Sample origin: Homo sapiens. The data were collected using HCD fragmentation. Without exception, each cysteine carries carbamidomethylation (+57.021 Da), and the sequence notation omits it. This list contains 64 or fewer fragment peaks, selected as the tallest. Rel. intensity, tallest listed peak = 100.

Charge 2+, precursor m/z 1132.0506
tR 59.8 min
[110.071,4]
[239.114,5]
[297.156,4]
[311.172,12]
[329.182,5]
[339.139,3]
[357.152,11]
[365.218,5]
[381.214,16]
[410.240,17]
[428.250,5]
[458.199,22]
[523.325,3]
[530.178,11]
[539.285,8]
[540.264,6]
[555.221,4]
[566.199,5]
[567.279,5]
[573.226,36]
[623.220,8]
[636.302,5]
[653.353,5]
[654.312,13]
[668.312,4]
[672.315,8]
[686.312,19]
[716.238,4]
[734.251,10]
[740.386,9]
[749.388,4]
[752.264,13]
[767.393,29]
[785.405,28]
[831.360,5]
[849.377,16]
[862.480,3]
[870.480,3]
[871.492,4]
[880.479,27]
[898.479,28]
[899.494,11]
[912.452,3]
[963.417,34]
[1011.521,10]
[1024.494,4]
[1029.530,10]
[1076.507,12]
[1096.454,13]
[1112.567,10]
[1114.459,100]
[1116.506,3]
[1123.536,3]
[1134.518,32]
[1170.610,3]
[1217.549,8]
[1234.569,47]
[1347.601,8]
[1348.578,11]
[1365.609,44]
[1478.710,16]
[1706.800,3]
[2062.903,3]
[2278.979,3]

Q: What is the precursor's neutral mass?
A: Take the m/z, subtract 1.00728, multiply what remains by 2, and you get 2262.087 Da.

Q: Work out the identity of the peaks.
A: {"y3": 357.152, "y4": 458.199, "y5": 573.226, "y6": 686.312, "y7": 849.377, "y8": 963.417, "y9": 1076.507, "y11": 1234.569, "y12": 1365.609, "y15": 1706.800, "b4": 329.182, "b5": 428.250, "b7": 672.315, "b8": 785.405, "b9": 898.479, "b10": 1029.530, "y3-H2O": 339.139, "y5-H2O": 555.221, "y7-H2O": 831.360, "y10-NH3": 1116.506, "y11-NH3": 1217.549, "y12-H2O": 1347.601, "y12-NH3": 1348.578, "b4-H2O": 311.172, "b5-H2O": 410.240, "b6-H2O": 539.285, "b7-H2O": 654.312, "b8-H2O": 767.393, "b9-H2O": 880.479, "b10-H2O": 1011.521, "b11-H2O": 1112.567, "parent-NH3^2+": 1123.536, "internal TH": 239.114, "H immonium": 110.071}

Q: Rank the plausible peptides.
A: GGLTVEDLIMTGINYLDTHSN (almost certain, 99%)

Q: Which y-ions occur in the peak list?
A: y3, y4, y5, y6, y7, y8, y9, y11, y12 and y15.